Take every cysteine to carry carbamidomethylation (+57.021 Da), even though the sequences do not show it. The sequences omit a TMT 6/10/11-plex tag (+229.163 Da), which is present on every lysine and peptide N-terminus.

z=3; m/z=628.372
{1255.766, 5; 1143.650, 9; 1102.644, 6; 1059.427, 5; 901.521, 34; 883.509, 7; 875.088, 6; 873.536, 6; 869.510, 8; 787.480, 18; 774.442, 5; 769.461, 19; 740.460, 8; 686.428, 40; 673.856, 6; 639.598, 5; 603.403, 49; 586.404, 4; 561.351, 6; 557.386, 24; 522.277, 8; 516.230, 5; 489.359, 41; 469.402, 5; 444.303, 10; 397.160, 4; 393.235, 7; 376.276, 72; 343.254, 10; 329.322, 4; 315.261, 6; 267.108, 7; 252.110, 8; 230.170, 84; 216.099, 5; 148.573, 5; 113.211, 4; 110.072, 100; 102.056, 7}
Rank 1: ITLETNIEHNLK
Est. probability: 99%
Molecular formula: C78[13C]8H145N19[15N]2O25 | Calculated monoisotopic mass: 1882.0930 Da | Matched intensity: 86% | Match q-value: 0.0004 | Protein: STE20-like serine/threonine-protein kinase (SLK, Q9H2G2) | Specificity: one end was not made by the enzyme | Residues the ladder does not order: none
Peak labels:
m/z 102.06: Imm-E
m/z 110.07: Imm-H
m/z 216.10: internal TN
m/z 230.17: tag ion
m/z 252.11: internal HN
m/z 267.11: internal EH
m/z 315.26: a1
m/z 343.25: b1
m/z 376.28: y1
m/z 444.30: b2
m/z 489.36: y2
m/z 557.39: b3
m/z 603.40: y3
m/z 686.43: b4
m/z 740.46: y4
m/z 769.46: b5-H2O
m/z 787.48: b5
m/z 869.51: y5
m/z 883.51: b6-H2O
m/z 901.52: b6
m/z 1143.65: b8

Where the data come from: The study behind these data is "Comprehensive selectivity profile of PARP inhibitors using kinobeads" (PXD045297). Species sampled: Homo sapiens. Conditions of this sample: material: lysate mix of HEK293, K-562, HepG2 cells and placenta; method: kinobeads pull-down, TMT labelled. Digestion: trypsin.